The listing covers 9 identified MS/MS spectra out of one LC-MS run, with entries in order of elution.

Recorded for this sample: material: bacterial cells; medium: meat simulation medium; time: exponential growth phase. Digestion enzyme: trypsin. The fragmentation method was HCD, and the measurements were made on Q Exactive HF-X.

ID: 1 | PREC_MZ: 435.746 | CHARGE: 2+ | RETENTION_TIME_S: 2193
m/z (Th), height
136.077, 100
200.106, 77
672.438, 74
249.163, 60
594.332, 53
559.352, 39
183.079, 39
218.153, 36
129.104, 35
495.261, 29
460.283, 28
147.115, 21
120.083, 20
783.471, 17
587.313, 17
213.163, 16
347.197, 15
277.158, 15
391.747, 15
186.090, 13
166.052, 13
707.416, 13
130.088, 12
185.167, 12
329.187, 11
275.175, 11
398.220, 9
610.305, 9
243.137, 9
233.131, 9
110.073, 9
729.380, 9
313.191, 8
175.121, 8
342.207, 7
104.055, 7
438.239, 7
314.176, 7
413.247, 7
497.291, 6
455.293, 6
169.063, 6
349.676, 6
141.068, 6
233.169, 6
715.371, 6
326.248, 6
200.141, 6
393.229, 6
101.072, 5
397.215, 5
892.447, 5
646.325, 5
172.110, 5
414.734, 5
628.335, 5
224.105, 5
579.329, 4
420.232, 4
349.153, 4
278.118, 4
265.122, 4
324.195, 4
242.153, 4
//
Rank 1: YLVGYGAK
Estimated probability: 99%
Other candidates: none found
Theoretical neutral mass: 869.4647 Da
Annotated peaks:
ion	m/z
y1	147.12
y2	218.15
y3	275.18
y4	438.24
y5	495.26
y6	594.33
y7	707.42
b2	277.16
y1-H2O	129.10
y1-NH3	130.09
y2-H2O	200.14
y4-H2O	420.23
a2	249.16
internal GYG	278.12
internal GYGA	349.15
imm Y	136.08

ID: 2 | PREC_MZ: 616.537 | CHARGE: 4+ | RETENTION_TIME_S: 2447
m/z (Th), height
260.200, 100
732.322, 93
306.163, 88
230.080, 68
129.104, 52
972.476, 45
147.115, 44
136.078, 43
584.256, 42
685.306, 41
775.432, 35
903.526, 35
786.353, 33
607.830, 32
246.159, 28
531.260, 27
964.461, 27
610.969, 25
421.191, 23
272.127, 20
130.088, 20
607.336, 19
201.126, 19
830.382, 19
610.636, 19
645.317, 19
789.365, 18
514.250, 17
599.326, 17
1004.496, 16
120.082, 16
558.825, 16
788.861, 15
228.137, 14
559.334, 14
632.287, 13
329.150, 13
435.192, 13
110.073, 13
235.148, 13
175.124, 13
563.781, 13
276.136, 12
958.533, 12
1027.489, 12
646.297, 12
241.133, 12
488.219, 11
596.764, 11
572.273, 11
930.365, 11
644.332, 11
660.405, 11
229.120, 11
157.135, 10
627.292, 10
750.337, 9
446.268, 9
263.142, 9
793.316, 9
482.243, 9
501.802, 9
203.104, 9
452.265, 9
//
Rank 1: GDVYVHGYREDGDITTTYDMR
Estimated probability: 99%
Other candidates: none found
Theoretical neutral mass: 2462.0809 Da
Annotated peaks:
ion	m/z
y2	306.16
y3	421.19
y4	584.26
y5	685.31
y6	786.35
b3	272.13
b4	435.19
b11++	646.30
b13++	732.32
b14++	788.86
b17+++	627.29
b15-H2O++	830.38
imm H	110.07
imm Y	136.08
b14++ isotope	789.37
Apparently also in the isolation window: DNVKDTIADLK [z=2] - y1 147.12, b2 230.08, y2 260.20, b3 329.15, y4 446.27, b5 572.27, y6 660.41, y7 775.43, y8 903.53, b9 972.48

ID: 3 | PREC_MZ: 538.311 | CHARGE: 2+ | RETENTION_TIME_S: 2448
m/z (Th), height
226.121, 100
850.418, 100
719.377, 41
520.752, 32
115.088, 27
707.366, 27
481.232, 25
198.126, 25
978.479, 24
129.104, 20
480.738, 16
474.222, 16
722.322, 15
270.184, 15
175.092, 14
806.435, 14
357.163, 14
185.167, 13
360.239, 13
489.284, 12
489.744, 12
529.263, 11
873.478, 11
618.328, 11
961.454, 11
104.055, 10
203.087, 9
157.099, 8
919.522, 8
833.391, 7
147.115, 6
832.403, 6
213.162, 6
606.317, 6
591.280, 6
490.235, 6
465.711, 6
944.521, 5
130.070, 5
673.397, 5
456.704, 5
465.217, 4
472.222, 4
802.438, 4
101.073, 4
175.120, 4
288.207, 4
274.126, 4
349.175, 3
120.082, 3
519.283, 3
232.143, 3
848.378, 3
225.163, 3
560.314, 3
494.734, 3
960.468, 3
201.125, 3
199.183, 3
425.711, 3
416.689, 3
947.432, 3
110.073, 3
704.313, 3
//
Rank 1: GVLVTSGLSDK
Estimated probability: 90%
Other candidates: none found
Theoretical neutral mass: 1074.5921 Da
Annotated peaks:
ion	m/z
y1	147.12
y3	349.18
y5	519.28
y6	606.32
y7	707.37
y8	806.44
y9	919.52
b2	157.10
b3	270.18
a2	129.10
Apparently also in the isolation window: MAAELNDIAK [z=2] - b2 203.09, b3 274.13, y5 560.31, y6 673.40, y7 802.44, y8 873.48, y9 944.52

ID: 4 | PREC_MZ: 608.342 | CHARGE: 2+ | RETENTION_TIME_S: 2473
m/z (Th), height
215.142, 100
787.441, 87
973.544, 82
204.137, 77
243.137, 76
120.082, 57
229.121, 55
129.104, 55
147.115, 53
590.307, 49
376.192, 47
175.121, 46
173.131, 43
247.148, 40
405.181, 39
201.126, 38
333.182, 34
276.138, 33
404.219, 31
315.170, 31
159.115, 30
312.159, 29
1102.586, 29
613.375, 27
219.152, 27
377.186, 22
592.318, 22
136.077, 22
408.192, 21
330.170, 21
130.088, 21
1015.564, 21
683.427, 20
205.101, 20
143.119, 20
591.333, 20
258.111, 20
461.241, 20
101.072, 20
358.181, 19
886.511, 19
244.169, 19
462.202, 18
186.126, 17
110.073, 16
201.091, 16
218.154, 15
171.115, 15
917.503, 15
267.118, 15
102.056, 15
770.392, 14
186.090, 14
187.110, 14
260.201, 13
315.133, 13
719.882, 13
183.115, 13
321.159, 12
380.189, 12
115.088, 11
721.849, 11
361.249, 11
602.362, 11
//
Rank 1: LESVGQNDLIK
Estimated probability: 99%
Other candidates: none found
Theoretical neutral mass: 1214.6507 Da
Annotated peaks:
ion	m/z
y1	147.12
y2	260.20
y5	602.36
y7	787.44
y8	886.51
y9	973.54
y10	1102.59
b2	243.14
b3	330.17
y1-H2O	129.10
y1-NH3	130.09
b3-H2O	312.16
a2	215.14
imm Q	101.07
imm E	102.06

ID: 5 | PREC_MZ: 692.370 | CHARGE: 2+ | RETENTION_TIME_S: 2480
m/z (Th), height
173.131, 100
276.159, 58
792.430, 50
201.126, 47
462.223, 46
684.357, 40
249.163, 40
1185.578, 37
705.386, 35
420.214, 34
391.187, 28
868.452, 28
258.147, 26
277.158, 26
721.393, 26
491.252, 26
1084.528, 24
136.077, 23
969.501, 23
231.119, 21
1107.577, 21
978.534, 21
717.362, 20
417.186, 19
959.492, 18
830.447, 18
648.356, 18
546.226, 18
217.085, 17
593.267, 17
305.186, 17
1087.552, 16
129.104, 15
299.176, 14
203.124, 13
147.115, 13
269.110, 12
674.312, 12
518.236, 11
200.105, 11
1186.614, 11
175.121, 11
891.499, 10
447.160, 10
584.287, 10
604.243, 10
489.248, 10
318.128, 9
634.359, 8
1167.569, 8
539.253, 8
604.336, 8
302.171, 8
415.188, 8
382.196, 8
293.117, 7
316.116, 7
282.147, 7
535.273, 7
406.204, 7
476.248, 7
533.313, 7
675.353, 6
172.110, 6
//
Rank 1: LYESVASTASSIR
Estimated probability: 99%
Other candidates: none found
Theoretical neutral mass: 1382.7042 Da
Annotated peaks:
ion	m/z
y1	175.12
y5	533.31
y6	634.36
y7	721.39
y8	792.43
y9	891.50
y10	978.53
y11	1107.58
b2	277.16
b3	406.20
a2	249.16
imm Y	136.08
Apparently also in the isolation window: QAVQEIIDQEGR [z=2] - b2 200.11, b3 299.18, y4 489.25, y6 717.36, y7 830.45, y8 959.49, y9 1087.55, y10 1186.61

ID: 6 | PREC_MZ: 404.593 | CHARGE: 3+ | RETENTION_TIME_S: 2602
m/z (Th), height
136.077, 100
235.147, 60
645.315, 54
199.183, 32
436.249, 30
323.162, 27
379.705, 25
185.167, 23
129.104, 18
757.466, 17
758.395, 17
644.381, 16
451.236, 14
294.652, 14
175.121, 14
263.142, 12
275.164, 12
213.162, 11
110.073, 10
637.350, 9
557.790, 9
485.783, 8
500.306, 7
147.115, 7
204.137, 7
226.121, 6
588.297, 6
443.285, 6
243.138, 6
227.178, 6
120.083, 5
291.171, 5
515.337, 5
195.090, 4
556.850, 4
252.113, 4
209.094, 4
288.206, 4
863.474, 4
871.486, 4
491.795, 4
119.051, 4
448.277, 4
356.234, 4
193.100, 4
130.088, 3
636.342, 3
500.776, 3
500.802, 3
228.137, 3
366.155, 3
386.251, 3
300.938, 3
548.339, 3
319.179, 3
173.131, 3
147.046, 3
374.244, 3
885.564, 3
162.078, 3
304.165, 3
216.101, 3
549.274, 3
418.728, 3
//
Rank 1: VLNKIENIIR
Estimated probability: 99%
Other candidates: none found
Theoretical neutral mass: 1210.7398 Da
Annotated peaks:
ion	m/z
y1	175.12
y2	288.21
y4	515.34
y5	644.38
y6	757.47
y7	885.56
y7++	443.29
y8++	500.31
y9++	556.85
b2	213.16
y8-NH3++	491.80
y9-NH3++	548.34
a2	185.17

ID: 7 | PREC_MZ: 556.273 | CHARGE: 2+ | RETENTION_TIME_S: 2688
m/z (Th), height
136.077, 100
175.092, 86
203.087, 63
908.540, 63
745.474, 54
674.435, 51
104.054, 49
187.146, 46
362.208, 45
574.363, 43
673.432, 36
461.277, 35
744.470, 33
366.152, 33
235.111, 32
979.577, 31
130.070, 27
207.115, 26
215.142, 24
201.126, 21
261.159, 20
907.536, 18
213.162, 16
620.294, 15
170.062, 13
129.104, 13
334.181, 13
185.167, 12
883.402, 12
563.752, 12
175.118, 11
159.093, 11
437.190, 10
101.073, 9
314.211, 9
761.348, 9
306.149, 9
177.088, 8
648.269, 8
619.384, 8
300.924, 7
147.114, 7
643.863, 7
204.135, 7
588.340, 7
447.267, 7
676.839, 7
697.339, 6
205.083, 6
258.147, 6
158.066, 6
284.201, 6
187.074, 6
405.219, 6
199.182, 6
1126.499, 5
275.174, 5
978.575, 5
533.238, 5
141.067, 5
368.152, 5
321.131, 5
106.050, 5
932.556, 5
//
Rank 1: WQM[Oxidation]LFDQK
Estimated probability: 90%
Other candidates: none found
Theoretical neutral mass: 1110.5168 Da
Annotated peaks:
ion	m/z
y1	147.11
y2	275.17
y1-H2O	129.10
y2-NH3	258.15
imm M	104.05
imm W	159.09

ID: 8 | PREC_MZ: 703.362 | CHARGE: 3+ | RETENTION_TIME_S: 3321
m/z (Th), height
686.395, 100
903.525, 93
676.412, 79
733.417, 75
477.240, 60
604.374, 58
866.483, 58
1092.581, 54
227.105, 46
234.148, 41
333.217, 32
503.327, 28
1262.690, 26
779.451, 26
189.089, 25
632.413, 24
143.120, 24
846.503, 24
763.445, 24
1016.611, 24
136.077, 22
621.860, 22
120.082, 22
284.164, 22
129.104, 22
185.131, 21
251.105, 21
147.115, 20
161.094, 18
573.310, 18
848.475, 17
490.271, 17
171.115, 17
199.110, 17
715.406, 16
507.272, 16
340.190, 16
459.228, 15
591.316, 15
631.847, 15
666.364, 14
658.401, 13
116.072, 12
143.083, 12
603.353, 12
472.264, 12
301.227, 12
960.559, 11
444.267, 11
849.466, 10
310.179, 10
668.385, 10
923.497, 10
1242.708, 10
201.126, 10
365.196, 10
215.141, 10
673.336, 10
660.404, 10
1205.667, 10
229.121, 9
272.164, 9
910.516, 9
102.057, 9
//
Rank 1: AAHLNPSYTENFMGTLLTK
Estimated probability: 90%
Other candidates: none found
Theoretical neutral mass: 2107.0408 Da
Annotated peaks:
ion	m/z
y1	147.12
y7	763.45
y8	910.52
b2	143.08
b5	507.27
y1-H2O	129.10
y2-NH3++	116.07
imm E	102.06
imm F	120.08
imm Y	136.08

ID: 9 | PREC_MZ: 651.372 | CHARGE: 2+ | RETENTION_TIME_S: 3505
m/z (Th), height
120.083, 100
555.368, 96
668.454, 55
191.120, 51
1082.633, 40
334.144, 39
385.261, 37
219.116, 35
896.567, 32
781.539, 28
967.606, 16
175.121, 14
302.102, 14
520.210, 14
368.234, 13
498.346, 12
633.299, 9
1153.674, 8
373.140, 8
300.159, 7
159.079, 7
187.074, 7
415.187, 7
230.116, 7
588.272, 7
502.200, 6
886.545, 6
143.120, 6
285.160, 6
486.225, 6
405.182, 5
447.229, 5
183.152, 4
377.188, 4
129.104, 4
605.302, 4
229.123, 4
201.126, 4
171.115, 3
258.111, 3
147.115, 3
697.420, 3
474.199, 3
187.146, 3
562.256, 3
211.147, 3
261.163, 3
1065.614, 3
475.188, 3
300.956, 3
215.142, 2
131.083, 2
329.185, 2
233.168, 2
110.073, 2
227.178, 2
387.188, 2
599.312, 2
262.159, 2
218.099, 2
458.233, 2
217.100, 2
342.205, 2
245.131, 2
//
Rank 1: FADADLIGLPIR with an M+1 precursor
Estimated probability: 90%
Other candidates: none found
Theoretical neutral mass: 1299.7187 Da
Annotated peaks:
ion	m/z
y1	175.12
y3	385.26
y4	498.35
y5	555.37
y6	668.45
y7	781.54
y8	896.57
y9	967.61
y10	1082.63
y11	1153.67
b2	219.12
b3	334.14
b4	405.18
b5	520.21
b6	633.30
y3-NH3	368.23
y10-NH3	1065.61
b5-H2O	502.20
a2	191.12
a4	377.19
a6	605.30
internal IG-CO	143.12
internal AD-CO	159.08
internal IG	171.12
internal LP-CO	183.15
internal AD	187.07
internal DL-CO	201.13
internal LP	211.15
internal LI	227.18
internal DL	229.12
internal ADA	258.11
internal ADL	300.16
internal DAD	302.10
internal DLI	342.21
internal ADAD	373.14
internal DADL	415.19
imm F	120.08